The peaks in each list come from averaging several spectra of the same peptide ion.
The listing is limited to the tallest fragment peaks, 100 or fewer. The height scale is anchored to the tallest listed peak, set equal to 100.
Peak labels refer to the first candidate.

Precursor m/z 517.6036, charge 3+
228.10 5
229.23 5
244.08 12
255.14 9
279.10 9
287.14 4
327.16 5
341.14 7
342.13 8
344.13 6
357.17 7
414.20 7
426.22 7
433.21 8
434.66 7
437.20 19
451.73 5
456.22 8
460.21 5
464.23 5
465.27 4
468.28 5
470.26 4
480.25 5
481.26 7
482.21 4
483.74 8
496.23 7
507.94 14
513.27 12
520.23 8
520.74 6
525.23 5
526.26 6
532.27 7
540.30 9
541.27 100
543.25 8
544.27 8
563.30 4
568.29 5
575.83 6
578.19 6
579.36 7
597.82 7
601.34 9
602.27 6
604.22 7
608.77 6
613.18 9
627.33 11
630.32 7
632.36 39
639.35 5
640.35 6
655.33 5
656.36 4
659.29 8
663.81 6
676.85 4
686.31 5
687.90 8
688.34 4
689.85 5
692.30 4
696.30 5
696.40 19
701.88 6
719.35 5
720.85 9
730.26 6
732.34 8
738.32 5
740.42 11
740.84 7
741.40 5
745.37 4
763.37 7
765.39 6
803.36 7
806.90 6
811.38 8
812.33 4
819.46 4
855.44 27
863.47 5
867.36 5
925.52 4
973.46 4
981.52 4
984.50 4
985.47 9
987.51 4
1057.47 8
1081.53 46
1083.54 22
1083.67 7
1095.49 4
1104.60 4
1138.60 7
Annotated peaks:
255.14 → y(2)-NH3
342.13 → internal PED
357.17 → b(4)
470.26 → b(5)
480.25 → y(4)
483.74 → y(8)-H2O++
532.27 → y(9)-H2O++
541.27 → y(9)++
597.82 → y(10)++
602.27 → internal PEDLF
627.33 → y(5)
719.35 → y(13)++
740.42 → y(6)
811.38 → b(8)
855.44 → y(7)
984.50 → y(8)
1081.53 → y(9)
Rank 1: LDGAIPEDLFHAPR [99%]

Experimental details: The sample material stems from Zea mays. Fragmentation technique: CID.